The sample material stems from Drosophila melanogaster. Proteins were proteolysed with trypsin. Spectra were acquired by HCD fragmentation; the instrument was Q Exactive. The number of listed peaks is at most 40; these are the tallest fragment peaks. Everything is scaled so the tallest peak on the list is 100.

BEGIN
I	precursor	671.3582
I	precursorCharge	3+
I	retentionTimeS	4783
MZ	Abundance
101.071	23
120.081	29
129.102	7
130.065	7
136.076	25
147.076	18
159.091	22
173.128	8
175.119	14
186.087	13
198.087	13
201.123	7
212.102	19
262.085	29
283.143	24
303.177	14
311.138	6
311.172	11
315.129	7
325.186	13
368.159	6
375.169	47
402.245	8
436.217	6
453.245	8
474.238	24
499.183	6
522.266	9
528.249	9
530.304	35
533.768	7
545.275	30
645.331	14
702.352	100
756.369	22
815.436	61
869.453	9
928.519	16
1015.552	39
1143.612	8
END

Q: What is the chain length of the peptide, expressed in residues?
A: The peptide is 19 residues long.

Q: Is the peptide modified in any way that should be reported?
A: Yes, the following: oxidation on M1.

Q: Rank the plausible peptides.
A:
1. M[Oxidation]NLVAPNLQSLIGDQVGAR [99%]

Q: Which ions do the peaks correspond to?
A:
mz,ion
175.119,y1
303.177,y3
402.245,y4
530.304,y5
645.331,y6
702.352,y7
815.436,y8
928.519,y9
1015.552,y10
1143.612,y11
262.085,b2
375.169,b3
474.238,b4
545.275,b5
756.369,b7
869.453,b8
198.087,b2-CH4SO
311.172,b3-CH4SO
528.249,b5-NH3
173.128,internal-SL-CO
201.123,internal-SL
212.102,internal-PN
325.186,internal-PNL
453.245,internal-PNLQ
101.071,immonium Q